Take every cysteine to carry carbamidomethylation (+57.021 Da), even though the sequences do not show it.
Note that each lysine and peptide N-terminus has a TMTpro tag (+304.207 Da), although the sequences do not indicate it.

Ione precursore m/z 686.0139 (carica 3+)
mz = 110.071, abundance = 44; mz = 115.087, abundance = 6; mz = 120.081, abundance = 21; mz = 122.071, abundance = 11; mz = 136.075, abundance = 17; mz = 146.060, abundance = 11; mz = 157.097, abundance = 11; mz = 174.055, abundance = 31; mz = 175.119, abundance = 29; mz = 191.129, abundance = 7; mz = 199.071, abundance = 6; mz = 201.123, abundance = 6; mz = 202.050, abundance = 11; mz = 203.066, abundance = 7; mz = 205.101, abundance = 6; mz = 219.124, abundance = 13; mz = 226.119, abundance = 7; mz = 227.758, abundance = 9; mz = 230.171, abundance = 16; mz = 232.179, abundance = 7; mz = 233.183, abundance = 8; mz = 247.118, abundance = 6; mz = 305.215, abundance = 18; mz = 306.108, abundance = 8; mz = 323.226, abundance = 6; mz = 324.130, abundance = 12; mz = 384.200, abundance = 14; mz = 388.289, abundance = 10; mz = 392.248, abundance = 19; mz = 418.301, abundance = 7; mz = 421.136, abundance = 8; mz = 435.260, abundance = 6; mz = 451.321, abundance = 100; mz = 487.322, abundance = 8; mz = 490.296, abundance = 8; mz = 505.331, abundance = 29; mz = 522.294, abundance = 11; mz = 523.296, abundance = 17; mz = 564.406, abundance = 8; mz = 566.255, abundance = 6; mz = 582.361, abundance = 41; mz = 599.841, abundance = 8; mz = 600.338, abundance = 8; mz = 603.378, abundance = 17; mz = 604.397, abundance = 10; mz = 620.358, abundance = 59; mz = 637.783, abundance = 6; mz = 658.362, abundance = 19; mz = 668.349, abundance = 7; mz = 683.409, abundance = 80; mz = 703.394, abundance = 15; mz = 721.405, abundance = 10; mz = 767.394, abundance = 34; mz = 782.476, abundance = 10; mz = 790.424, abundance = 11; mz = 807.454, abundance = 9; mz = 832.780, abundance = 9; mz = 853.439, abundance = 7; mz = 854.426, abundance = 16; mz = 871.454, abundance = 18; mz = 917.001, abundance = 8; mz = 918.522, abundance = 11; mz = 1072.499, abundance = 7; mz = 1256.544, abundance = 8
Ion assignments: y1 at 451.32, y2 at 582.36, y3 at 683.41, y4 at 782.48, y5++ at 435.26, b1 at 392.25, b2 at 505.33, b3 at 620.36, b4 at 767.39, b5 at 854.43, b6 at 1072.50, b2-H2O at 487.32, b4-CH4SO at 703.39, b5-CH4SO at 790.42, b8-H2O at 1256.54, VT internal at 201.12, DS internal at 203.07, SW(diox) internal at 306.11, SW(diox)D internal at 421.14, tag ion at 305.22
Leading candidate: SIDM(ox)SW(diox)DSVTMK [0.90]
Mass error: +2.4 ppm | Matched intensity: 48% | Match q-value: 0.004 | Protein match: Poly(U)-binding-splicing factor PUF60 (PUF60, Q9UHX1) | Protein positions: 157-168

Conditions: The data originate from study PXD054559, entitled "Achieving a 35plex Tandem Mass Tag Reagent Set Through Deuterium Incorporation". The specimen is from Homo sapiens. Experimental condition: material: cells. Digestion: trypsin. MS2 fragmentation method: HCD.